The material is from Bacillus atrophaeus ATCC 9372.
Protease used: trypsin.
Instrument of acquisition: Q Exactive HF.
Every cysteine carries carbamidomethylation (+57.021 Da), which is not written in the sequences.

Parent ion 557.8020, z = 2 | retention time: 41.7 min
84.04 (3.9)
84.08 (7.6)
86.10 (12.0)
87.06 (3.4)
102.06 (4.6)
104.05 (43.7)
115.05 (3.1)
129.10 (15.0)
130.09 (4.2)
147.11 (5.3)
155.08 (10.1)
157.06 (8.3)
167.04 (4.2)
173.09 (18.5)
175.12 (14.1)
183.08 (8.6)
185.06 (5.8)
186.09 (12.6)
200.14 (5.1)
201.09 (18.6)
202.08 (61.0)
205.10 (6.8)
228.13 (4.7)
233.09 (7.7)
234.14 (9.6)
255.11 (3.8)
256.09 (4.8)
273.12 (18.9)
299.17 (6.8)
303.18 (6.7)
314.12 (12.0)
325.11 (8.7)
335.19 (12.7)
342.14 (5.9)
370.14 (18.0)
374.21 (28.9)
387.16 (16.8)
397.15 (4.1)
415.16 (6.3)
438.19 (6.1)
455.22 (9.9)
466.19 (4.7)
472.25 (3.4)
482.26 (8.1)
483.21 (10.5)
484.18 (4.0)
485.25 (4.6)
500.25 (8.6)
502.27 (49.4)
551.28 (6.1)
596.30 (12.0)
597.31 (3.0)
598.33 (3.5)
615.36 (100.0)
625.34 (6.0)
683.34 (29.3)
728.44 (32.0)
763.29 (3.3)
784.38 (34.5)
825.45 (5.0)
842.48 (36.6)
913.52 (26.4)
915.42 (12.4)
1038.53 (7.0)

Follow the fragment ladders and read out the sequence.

The uncharged mass of the precursor at m/z 557.8020 (2+) is 1113.589 Da.

Reading from the C-terminal end, the y series starts at water plus a proton (19.018):
y1 175.12: +156.10 = R
y2 303.18: +128.06 = Q
y3 374.21: +71.03 = A
y4 502.27: +128.06 = Q
y5 615.36: +113.09 = L/I
y6 728.44: +113.08 = L/I
y7 842.48: +114.04 = N
y8 913.52: +71.04 = A
What is left from the last y ion to MH+: 201.08 = maybe N + S; order not shown

The b series goes from the N-terminus, and its starting value is a proton (1.007):
b2 202.08: +201.07 = maybe N + S; order not shown
b3 273.12: +71.04 = A
b4 387.16: +114.04 = N
b5 500.25: +113.09 = L/I

Result: [201.07]ANLLQAQR, incomplete where a mass is shown. Mass does not tell L from I, so L stands for either.

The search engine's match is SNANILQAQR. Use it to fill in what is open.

Gap 201.07 -> SN (201.075)
Calculated mass 1113.589 Da; observed 1113.589 Da.

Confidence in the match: firm, 99%
Peaks accounted for: 84.04 -> Imm-Q-NH3, 86.10 -> Imm-L/I, 87.06 -> Imm-N, 175.12 -> y1, 185.06 -> b2-NH3, 186.09 -> internal-NA, 200.14 -> internal-NI-CO, 202.08 -> b2, 228.13 -> internal-NI, 255.11 -> b3-H2O, 256.09 -> b3-NH3, 273.12 -> b3, 299.17 -> internal-ANI, 303.18 -> y2, 370.14 -> b4-NH3, 374.21 -> y3, 387.16 -> b4, 485.25 -> y4-NH3, 500.25 -> b5, 502.27 -> y4, 596.30 -> b6-NH3, 598.33 -> y5-NH3, 615.36 -> y5, 728.44 -> y6, 825.45 -> y7-NH3, 842.48 -> y7, 913.52 -> y8
Likely interfering peptide: EAMTSNFTSK (2+), giving 147.11 -> y1, 201.09 -> b2, 234.14 -> y2, 335.19 -> y3, 482.26 -> y4, 683.34 -> y6, 784.38 -> y7, 915.42 -> y8